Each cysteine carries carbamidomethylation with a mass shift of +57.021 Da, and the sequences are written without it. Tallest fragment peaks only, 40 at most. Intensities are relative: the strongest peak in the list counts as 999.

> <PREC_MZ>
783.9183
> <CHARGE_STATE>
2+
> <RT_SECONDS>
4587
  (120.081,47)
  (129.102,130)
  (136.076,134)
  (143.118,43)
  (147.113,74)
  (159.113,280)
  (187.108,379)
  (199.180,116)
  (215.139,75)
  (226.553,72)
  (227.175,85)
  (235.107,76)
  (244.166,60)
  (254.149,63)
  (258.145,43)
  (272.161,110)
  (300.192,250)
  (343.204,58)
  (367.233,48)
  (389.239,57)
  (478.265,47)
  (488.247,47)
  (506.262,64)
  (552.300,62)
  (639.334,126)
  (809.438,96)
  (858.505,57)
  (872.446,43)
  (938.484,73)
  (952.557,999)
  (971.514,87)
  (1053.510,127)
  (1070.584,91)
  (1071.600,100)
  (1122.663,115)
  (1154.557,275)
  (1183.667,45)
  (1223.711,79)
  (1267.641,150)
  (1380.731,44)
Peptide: SVILTDEGISYLEK (0.99)
Modified residues: none; Theoretical neutral mass: 1565.8189 Da; Share of listed intensity explained: 52%; Backbone bonds with an ion: 10 of 13; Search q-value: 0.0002; Protein: Protein translocase subunit SecA (secA, H9UDU6); Taxon: Fervidobacterium pennivorans; Neutral mass: 1565.822 Da
What each peak is:
147.113  y(1)
389.239  y(3)
552.300  y(4)
639.334  y(5)
809.438  y(7)
938.484  y(8)
1053.510  y(9)
1154.557  y(10)
1267.641  y(11)
1380.731  y(12)
187.108  b(2)
300.192  b(3)
129.102  y(1)-H2O
258.145  y(2)-H2O
159.113  a(2)
199.180  IL-CO internal
215.139  LT internal
227.175  IL internal
136.076  Y immonium

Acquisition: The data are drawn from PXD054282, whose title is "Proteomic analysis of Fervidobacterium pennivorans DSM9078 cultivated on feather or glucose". The sample is from Fervidobacterium pennivorans DSM 9078. Experimental condition: strain: DSM 9078; genome: CP003260. Protein digestion was performed with trypsin. Analysis was carried out on Orbitrap Exploris 480.